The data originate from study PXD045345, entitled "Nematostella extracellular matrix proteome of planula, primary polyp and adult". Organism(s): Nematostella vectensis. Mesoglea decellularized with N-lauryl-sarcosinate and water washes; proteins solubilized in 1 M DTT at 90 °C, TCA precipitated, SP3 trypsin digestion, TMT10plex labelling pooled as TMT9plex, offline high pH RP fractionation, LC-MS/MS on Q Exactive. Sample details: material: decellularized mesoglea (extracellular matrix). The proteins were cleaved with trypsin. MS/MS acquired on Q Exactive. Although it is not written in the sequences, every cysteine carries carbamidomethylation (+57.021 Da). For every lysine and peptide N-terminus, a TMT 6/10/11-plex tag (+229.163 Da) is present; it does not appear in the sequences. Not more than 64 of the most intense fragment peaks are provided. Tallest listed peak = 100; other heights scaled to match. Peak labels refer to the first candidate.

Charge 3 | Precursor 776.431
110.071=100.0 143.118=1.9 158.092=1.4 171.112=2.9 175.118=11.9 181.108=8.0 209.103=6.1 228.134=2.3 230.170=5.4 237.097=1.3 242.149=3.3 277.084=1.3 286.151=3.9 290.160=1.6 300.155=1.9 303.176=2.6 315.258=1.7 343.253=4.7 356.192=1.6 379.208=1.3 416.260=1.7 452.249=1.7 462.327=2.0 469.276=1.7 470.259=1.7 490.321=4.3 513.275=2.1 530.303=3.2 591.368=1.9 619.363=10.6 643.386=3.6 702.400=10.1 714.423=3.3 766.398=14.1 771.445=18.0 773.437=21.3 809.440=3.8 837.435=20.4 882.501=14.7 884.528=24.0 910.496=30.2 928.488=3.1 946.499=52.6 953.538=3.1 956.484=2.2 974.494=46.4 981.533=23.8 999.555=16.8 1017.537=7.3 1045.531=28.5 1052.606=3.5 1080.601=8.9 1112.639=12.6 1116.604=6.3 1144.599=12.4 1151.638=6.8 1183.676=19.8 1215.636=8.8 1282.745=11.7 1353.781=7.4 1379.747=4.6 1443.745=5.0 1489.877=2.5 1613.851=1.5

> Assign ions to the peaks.
175.12 (y1), 303.18 (y2), 416.26 (y3), 530.30 (y4), 643.39 (y5), 714.42 (y6), 771.45 (y7), 884.53 (y8), 999.56 (y9), 1112.64 (y10), 1183.68 (y11), 1282.75 (y12), 1353.78 (y13), 343.25 (b1), 490.32 (b2), 619.36 (b3), 766.40 (b4), 837.44 (b5), 974.49 (b6), 1045.53 (b7), 1144.60 (b8), 1215.64 (b9), 1443.75 (b11), 1613.85 (b13), 158.09 (y1-NH3), 286.15 (y2-NH3), 513.28 (y4-NH3), 702.40 (b4-CH4SO), 773.44 (b5-CH4SO), 910.50 (b6-CH4SO), 956.48 (b6-H2O), 981.53 (b7-CH4SO), 1080.60 (b8-CH4SO), 1151.64 (b9-CH4SO), 1379.75 (b11-CH4SO), 315.26 (a1), 462.33 (a2), 591.37 (a3), 809.44 (a5), 946.50 (a6), 1017.54 (a7), 1116.60 (a8), 143.12 (int(AV-CO)), 171.11 (int(AV)), 181.11 (int(AH-CO)), 209.10 (int(AH)), 228.13 (int(LN)), 242.15 (int(IQ)), 277.08 (int(EM[Oxidation])), 300.16 (int(ALD)), 356.19 (int(NIQ)), 379.21 (int(AHAV)), 469.28 (int(LNIQ)), 110.07 (immonium H), 230.17 (intact tag)

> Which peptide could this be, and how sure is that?
LFEM[Oxidation]AHAVALDLGALNIQR
Confidence in the match: 0.99
Not ruled out: none

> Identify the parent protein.
Cell adhesion molecule-related/down-regulated by oncogenes (V9GVF2), residues 1157 to 1175; it is shared, with other genes numbering 1.

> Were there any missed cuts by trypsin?
Count: 0.

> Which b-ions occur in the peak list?
b1, b2, b3, b4, b5, b6, b7, b8, b9, b11 and b13.